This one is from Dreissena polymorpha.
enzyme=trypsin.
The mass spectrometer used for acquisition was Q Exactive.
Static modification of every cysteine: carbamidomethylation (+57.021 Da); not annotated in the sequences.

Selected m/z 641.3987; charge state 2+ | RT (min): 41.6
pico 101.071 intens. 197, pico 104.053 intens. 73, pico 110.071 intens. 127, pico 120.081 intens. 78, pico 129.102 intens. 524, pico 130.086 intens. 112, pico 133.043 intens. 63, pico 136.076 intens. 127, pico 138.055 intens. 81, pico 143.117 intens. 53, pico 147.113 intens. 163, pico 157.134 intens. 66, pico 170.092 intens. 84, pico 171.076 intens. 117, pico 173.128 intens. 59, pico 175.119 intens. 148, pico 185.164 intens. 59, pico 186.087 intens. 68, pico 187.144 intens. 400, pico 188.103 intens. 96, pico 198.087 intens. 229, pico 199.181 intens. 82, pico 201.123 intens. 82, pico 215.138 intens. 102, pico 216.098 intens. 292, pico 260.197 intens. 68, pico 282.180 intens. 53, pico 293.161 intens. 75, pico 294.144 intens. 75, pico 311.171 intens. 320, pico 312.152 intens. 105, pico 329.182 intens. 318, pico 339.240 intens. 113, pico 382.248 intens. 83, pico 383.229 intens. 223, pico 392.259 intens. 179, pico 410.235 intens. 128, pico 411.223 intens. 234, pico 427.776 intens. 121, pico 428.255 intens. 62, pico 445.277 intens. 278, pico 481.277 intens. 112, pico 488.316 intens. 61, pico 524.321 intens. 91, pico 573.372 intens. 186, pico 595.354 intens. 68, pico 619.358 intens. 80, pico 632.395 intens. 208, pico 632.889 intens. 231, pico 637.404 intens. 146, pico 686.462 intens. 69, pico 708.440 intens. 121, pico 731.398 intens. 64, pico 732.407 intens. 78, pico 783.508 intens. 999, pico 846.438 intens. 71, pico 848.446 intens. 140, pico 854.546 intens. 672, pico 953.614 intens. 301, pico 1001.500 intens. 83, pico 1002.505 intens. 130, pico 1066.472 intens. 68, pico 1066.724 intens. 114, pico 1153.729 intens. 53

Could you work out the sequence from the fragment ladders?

The neutral mass calculated from the precursor m/z 641.3987 and charge 2+ is 1280.783 Da.

y series read C-terminus first; origin at water plus a proton (19.018):
y1 147.113: +128.095 = K
y2 260.197: +113.084 = L/I
y4 445.277: +185.080 = a gap consistent with A + N, or G + Q
y5 573.372: +128.095 = K
y6 686.462: +113.090 = L/I
y7 783.508: +97.046 = P
y8 854.546: +71.038 = A
y9 953.614: +99.068 = V
y11 1153.729: +200.115 = a gap consistent with L/I + S, or T + V
Delta (MH+ - last y): 128.06 = Q

b ions: N-terminus first, starting mass one proton (1.007):
b2 216.098: +215.091 = a gap consistent with N + T, or Q + S
b3 329.182: +113.084 = L/I

The complement of y 1153.729 lies 87.03 from b 216.098: S

The steps fix QSLVAPLK[gap 185.080]LK, where a mass stands for residues that they leave open. L = Leu or Ile.

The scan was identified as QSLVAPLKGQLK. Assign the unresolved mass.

GQ weighs 185.080, for the gap of 185.080.
Total: 1280.782 Da calculated, 1280.783 Da from the precursor.

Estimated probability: 0.99
Fragment matches: 101.071: a1, 129.102: y1-H2O, 130.086: y1-NH3, 147.113: y1, 173.128: int SL-CO, 186.087: int GQ, 188.103: a2, 198.087: b2-H2O, 201.123: int SL, 216.098: b2, 260.197: y2, 282.180: int APL, 311.171: b3-H2O, 312.152: b3-NH3, 329.182: b3, 339.240: int PLK, 392.259: y7++, 410.235: b4-H2O, 411.223: b4-NH3, 427.776: y8++, 445.277: y4, 481.277: b5-H2O, 524.321: int PLKGQ, 573.372: y5, 632.395: p-H2O++, 632.889: p-NH3++, 637.404: int PLKGQL, 686.462: y6, 783.508: y7, 854.546: y8, 953.614: y9, 1153.729: y11